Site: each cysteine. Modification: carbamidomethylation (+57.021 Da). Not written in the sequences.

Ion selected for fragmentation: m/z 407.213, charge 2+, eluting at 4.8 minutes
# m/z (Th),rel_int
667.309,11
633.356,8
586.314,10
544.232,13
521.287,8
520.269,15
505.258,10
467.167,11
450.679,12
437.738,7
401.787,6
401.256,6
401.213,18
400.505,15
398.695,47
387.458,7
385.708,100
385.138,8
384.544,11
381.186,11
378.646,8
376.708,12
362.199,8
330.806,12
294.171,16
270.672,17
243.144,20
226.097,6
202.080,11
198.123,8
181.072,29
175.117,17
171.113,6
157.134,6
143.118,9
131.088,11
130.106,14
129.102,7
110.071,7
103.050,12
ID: [Carbamyl]-HLSASQK
Estimated confidence: fairly confident, 85%
Chemical formula: C33H56N12O12 | Matched intensity: 25% | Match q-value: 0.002 | Source protein: Cytochrome c oxidase subunit 4 isoform 1, mitochondrial (COX4I1, P13073) | Residues: 54-60 | Taxon: Homo sapiens | Order not shown by the fragments: S5-Q6
Assignments:
- y(3), 362.199
- y(5), 520.269
- y(6), 633.356
- b(1), 181.072
- b(3), 381.186
- b(6), 667.309
- y(1)-H2O, 129.102
- parent-NH3²⁺, 398.695
- H immonium, 110.071

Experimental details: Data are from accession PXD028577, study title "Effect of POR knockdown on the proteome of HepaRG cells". The sample under study is from Homo sapiens. Sample details: strain: HepaRG; material: differentiated HepaRG cells. enzyme=trypsin. Recorded on 6550 iFunnel Q-TOF LC/MS.